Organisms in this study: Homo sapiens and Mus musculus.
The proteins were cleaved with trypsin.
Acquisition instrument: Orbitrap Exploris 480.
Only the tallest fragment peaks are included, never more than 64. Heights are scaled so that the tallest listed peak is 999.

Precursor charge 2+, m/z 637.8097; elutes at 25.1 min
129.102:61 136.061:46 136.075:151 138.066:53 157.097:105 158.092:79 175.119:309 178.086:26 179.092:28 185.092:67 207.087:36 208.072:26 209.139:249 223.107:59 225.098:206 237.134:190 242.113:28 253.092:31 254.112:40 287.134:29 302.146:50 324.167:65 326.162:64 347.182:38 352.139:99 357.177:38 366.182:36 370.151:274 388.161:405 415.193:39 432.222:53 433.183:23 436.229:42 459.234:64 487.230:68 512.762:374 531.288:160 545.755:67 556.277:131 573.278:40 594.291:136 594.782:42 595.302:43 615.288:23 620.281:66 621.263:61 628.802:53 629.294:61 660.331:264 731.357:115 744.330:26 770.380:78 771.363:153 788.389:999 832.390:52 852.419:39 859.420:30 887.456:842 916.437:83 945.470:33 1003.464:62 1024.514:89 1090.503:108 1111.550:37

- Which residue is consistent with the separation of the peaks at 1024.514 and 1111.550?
  The residue mass of serine (S) is 87.032, which matches the gap of 87.036.

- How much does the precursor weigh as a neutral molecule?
  1273.605 Da, which is the difference m/z − 1.00728 multiplied by 2.

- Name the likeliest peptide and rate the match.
  1) YSHVQEVQER (0.99)

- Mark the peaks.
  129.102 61 ?
136.061 46 ?
136.075 151 imm(Y)
138.066 53 ?
157.097 105 ?
158.092 79 y1-NH3
175.119 309 y1
178.086 26 ?
179.092 28 ?
185.092 67 ?
207.087 36 internal-SH-H2O
208.072 26 ?
209.139 249 internal-HV-CO
223.107 59 a2
225.098 206 internal-SH
237.134 190 internal-HV
242.113 28 ?
253.092 31 ?
254.112 40 ?
287.134 29 y2-NH3
302.146 50 ?
324.167 65 internal-SHV
326.162 64 ?
347.182 38 ?
352.139 99 ?
357.177 38 internal-VQE
366.182 36 ?
370.151 274 b3-H2O
388.161 405 b3
415.193 39 y3-NH3
432.222 53 y3
433.183 23 ?
436.229 42 ?
459.234 64 a4
487.230 68 b4
512.762 374 y8++
531.288 160 y4
545.755 67 ?
556.277 131 y9++
573.278 40 ?
594.291 136 ?
594.782 42 ?
595.302 43 ?
615.288 23 b5
620.281 66 ?
621.263 61 ?
628.802 53 precursor-H2O++
629.294 61 precursor-NH3++
660.331 264 y5
731.357 115 ?
744.330 26 b6
770.380 78 y6-H2O
771.363 153 y6-NH3
788.389 999 y6
832.390 52 ?
852.419 39 ?
859.420 30 ?
887.456 842 y7
916.437 83 ?
945.470 33 ?
1003.464 62 ?
1024.514 89 y8
1090.503 108 ?
1111.550 37 y9

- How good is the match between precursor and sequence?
  The calculated value is m/z 637.8098, and the resulting error is -0.2 ppm.

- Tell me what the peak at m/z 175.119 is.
  m/z 175.119 is labelled y1, which refers to the last residue (R), charge 1+.

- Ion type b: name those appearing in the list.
  b3, b4, b5 and b6.

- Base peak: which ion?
  At m/z 788.389 the ion is y6, which denotes the last 6 residues (QEVQER), charge 1+.